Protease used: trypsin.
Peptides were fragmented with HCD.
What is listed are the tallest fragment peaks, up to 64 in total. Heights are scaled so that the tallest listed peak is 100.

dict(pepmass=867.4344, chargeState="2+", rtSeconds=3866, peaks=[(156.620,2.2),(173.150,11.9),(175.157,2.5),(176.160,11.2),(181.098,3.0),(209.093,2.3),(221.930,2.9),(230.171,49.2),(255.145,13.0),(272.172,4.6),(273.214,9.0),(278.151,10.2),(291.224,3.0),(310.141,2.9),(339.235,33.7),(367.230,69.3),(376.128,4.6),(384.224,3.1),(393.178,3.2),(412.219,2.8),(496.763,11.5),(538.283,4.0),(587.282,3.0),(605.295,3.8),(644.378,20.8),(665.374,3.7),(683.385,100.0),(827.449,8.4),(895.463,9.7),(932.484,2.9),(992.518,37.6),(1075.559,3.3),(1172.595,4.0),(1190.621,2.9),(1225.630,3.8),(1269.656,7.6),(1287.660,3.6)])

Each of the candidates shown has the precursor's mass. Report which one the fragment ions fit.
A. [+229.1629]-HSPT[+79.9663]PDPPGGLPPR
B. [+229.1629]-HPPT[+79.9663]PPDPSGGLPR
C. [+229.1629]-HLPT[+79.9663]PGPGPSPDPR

B, sequence [+229.1629]-HPPT[+79.9663]PPDPSGGLPR. The b and y ion matches total 2 for A, 6 for B and 2 for C.

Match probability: 99%
Peak assignments: 272.172 [y(2)] | 683.385 [y(7)] | 895.463 [y(9)] | 992.518 [y(10)] | 496.763 [y(10)++] | 367.230 [b(1)] | 255.145 [y(2)-NH3] | 665.374 [y(7)-H2O] | 1075.559 [y(11)-H3PO4] | 538.283 [y(11)-H3PO4++] | 1269.656 [y(13)-H3PO4] | 644.378 [b(4)-H3PO4] | 339.235 [a(1)] | 310.141 [int(PPD)] | 376.128 [int(PPT[+79.9663])] | 412.219 [int(PSGGL)] | 230.171 [tag ion]